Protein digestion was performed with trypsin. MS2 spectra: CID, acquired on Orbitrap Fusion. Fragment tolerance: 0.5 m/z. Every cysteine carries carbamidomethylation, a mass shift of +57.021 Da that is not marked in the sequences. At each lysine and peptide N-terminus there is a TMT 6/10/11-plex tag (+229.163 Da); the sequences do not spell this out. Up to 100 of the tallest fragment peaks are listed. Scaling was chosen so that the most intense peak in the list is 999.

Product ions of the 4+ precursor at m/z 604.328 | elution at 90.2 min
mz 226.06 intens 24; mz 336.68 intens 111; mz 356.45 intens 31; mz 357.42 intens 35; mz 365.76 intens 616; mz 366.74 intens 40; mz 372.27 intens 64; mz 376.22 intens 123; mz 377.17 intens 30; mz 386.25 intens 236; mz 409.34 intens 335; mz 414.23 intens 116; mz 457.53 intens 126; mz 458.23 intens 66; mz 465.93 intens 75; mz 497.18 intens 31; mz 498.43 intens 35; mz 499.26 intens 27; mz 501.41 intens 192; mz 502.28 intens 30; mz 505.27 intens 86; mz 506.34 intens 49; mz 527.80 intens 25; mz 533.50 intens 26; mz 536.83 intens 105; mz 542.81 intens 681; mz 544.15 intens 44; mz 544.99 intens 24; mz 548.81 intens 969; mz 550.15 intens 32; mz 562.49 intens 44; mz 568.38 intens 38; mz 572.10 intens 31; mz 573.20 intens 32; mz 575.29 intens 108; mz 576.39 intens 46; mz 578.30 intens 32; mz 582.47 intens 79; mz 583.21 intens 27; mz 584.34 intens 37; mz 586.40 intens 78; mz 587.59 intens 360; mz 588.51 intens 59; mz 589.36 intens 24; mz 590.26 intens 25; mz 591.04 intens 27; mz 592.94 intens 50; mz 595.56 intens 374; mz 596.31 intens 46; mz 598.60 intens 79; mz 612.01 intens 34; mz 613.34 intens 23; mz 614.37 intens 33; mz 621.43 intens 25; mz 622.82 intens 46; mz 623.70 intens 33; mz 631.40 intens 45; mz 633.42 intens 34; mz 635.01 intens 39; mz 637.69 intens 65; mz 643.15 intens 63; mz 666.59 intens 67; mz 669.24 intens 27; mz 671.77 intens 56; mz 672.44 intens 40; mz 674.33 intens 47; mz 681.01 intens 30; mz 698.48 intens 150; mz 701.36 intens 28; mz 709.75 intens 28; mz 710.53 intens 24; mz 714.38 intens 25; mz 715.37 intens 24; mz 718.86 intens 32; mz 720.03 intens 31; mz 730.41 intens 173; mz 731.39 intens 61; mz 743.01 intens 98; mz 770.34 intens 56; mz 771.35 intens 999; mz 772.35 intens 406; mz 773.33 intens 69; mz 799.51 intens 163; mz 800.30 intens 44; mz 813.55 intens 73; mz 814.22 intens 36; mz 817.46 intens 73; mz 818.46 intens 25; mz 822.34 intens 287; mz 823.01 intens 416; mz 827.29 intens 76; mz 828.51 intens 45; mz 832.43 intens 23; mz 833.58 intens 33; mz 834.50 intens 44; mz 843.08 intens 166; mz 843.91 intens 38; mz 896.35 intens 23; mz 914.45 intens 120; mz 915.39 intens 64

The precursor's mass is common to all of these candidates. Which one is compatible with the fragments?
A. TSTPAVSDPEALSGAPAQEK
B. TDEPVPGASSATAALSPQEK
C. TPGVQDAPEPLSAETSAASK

B
b and y ions matched to peaks: 5 for A, 18 for B and 5 for C.

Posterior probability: 99%
Peak assignments: 336.68 b4(2+) | 365.76 y4(2+) | 376.22 y1 | 377.17 y1 iso1 | 409.34 y5(2+) | 501.41 y7(2+) | 505.27 y2 | 536.83 y8(2+) | 575.29 b3 | 576.39 b3 iso1 | 587.59 y9(2+) | 633.42 y3 | 698.48 b13-H2O(2+) | 730.41 y4 | 731.39 y4 iso1 | 743.01 b14(2+) | 771.35 b5 | 772.35 b5 iso1 | 799.51 b15(2+) or y5-H2O | 817.46 y5 | 818.46 y5 iso1 | 822.34 y15(2+) | 843.08 b16(2+)